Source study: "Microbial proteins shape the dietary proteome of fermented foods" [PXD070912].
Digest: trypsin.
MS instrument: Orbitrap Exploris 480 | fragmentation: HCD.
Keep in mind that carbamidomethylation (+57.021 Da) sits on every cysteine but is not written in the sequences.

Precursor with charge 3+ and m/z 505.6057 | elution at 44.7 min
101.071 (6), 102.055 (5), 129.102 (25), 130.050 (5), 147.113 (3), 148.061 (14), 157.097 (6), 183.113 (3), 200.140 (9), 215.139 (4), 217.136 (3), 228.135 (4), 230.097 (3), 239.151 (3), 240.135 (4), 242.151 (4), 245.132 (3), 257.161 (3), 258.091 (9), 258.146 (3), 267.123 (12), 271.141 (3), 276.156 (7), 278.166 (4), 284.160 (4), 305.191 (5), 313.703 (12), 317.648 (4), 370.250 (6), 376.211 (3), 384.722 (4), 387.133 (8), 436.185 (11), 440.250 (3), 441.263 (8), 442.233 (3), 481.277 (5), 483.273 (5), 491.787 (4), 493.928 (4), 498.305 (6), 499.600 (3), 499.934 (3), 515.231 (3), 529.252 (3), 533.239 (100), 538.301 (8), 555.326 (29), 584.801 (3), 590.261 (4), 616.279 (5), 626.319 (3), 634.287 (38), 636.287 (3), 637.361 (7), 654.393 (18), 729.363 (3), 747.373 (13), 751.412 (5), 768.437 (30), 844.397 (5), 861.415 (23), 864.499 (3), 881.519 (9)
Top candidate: KQLQGVNLTPCEK [0.99]
Calculated monoisotopic mass: 1513.7923 Da | Matched intensity: 87% | Bond coverage: 11 of 12 | Precursor neutral mass: 1513.795 Da | Residues the ladder does not order: K1-Q2
Marked peaks:
101.071 imm(Q)
102.055 imm(E)
129.102 y1-18
147.113 y1
157.097 int GV
200.140 int NL-28
215.139 int LT
228.135 int NL
230.097 int PC-28
239.151 b2-18
240.135 b2-17
242.151 int QL
257.161 b2
258.091 int PC
258.146 y2-18
267.123 y4^2
271.141 int GVN
276.156 y2
278.166 b5^2
317.648 y5^2
370.250 b3
376.211 b7-17^2
384.722 b7^2
387.133 int PCE
436.185 y3
441.263 b8^2
481.277 b4-17
483.273 b9-17^2
491.787 b9^2
498.305 b4
499.600 p-18^3
499.934 p-17^3
515.231 y4-18
533.239 y4
538.301 b5-17
555.326 b5
616.279 y5-18
634.287 y5
637.361 b6-17
654.393 b6
729.363 y6-18
747.373 y6
751.412 b7-17
768.437 b7
844.397 y7-17
861.415 y7
864.499 b8-17
881.519 b8